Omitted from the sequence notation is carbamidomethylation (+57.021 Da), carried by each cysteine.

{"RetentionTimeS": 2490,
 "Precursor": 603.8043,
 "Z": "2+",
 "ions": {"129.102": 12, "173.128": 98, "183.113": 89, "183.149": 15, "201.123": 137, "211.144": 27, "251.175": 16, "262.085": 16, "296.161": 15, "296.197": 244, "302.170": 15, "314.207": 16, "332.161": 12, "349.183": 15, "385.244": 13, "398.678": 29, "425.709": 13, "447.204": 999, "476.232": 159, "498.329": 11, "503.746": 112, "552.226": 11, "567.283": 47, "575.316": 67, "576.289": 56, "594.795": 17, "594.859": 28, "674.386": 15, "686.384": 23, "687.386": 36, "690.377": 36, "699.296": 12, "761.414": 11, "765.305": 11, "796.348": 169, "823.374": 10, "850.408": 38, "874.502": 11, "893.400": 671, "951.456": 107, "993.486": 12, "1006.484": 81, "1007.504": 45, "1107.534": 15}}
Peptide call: VTLPPFMCNK (confident)
Residues the ladder does not order: M7-K10
What each peak is:
129.102,y1-H2O
173.128,a2
183.113,b2-H2O
183.149,internal LP-CO
201.123,b2
211.144,internal LP
296.197,b3-H2O
314.207,b3
398.678,y6^2+
447.204,y7^2+
503.746,y8^2+
552.226,y4
594.795,prec-H2O^2+
699.296,y5
796.348,y6
893.400,y7
1006.484,y8
1107.534,y9

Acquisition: Experimental condition: run type: standard. MS/MS fragmentation: HCD. No biological sample was used; the peptides were synthesised.